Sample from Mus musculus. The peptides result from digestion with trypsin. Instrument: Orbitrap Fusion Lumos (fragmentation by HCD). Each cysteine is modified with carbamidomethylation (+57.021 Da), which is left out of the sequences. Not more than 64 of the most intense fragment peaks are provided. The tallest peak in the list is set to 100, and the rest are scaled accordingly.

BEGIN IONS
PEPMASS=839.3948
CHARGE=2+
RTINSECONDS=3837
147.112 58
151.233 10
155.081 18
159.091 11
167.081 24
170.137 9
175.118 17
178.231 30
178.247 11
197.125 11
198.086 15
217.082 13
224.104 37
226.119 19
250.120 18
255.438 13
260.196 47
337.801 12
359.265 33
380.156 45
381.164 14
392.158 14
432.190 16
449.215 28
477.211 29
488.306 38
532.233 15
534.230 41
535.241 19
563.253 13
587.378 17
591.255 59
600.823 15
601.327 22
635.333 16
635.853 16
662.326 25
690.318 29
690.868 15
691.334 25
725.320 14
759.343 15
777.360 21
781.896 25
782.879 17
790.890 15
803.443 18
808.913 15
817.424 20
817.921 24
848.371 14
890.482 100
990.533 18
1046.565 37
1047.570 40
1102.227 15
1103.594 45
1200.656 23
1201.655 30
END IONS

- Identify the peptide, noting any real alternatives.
  [Gln->pyro-Glu]-QAQS[Phospho]PGGVSSEVEVLK 99%

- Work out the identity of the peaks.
  y8: 890.48
b7-H3PO4: 591.26
y1: 147.11
y2: 260.20
y11: 1103.59
b4-H3PO4: 380.16
b6-H3PO4: 534.23
y10 13C: 1047.57
y4: 488.31
y10: 1046.57
y3: 359.27
y12 13C: 1201.66
b5-H3PO4: 477.21
b8-H3PO4: 690.32
y12: 1200.66
y12++ 13C: 601.33
b9-H3PO4: 777.36
a2: 155.08
y7: 803.44
y5: 587.38
y13-H3PO4++: 635.33
y12++: 600.82
int(SE): 217.08

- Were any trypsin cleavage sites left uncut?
  No, none.

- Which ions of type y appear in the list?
  y1, y2, y3, y4, y5, y7, y8, y10, y11 and y12.

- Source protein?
  Liprin-alpha-3 (Ppfia3, P60469), residues 139 to 154.

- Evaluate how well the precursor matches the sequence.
  The deviation from the calculated m/z of 839.3902 is +5.5 ppm.